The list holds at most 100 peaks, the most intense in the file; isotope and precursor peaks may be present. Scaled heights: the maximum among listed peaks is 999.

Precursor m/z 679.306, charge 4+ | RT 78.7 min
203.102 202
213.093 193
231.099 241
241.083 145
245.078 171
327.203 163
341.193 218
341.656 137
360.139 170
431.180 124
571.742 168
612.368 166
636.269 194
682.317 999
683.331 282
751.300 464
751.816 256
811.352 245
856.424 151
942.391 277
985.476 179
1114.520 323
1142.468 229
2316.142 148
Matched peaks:
y2 +GH	213.09
y3 +K	341.19
y6 +PED	682.32
y6^2	341.66
y7 +E	811.35
y8 +M	942.39
y10 +AE	1142.47
y10^2	571.74
y11^2 +E	636.27
y13^2 +TE	751.30
b6	612.37
b8 +ED	856.42
b9 +E	985.48
b10 +E	1114.52
internal-TE-28	203.10
internal-TE	231.10
internal-ED	245.08
internal-TEE	360.14
internal-TEEA	431.18
y6 M+1	683.33
Peptide: AKAVLEEDEEVTEEAEMEPEDKGH
Estimated confidence: near certain
PTMs: none | Matched intensity: 88% | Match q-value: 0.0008 | Protein match: Tubulin beta-1 chain (TUBB1, Q9H4B7) | Protein's organism: Homo sapiens | Residues the ladder does not order: A1-E6, E7-D8, T12-E13, A15-E16, P19-D21, G23-H24

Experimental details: Material from Homo sapiens was analysed. Recorded for this sample: material: blood serum; clinical group: healthy; extract: endogenous peptides (below 10 kDa ultrafiltrate, C18 desalted). No protease step here; the peptides were measured undigested. Measurements were performed with Q Exactive HF as the instrument.